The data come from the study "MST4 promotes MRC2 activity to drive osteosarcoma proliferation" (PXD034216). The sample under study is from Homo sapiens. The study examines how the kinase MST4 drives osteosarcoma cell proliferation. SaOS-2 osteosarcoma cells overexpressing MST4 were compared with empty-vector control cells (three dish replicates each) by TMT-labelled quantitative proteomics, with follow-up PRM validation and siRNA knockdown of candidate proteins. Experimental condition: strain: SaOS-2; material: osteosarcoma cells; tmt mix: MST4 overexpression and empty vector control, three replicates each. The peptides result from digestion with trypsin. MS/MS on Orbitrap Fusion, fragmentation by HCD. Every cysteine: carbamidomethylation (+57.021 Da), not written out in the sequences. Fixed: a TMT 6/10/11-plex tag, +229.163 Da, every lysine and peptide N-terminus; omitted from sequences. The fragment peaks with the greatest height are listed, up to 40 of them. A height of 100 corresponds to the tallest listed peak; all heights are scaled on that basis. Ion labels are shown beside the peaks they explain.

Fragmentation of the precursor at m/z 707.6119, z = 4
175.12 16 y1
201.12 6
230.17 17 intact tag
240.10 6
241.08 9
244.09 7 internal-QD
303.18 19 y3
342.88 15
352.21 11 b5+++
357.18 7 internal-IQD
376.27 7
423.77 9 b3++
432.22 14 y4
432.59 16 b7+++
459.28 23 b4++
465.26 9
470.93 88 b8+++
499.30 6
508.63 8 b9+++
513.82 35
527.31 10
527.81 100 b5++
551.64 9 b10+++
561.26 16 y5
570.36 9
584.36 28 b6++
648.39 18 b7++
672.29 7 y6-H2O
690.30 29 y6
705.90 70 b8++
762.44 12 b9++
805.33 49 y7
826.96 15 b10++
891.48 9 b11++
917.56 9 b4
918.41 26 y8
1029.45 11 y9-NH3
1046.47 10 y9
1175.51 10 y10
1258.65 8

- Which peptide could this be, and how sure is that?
  KMQAHIQDLEEQLDEEEGAR
How sure: confident, 99%

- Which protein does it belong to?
  Myosin-10 (MYH10, P35580), residues 947 to 966.

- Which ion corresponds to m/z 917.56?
  The annotation at m/z 917.56 is b4, which stands for the first 4 residues (KMQA), charge 1+.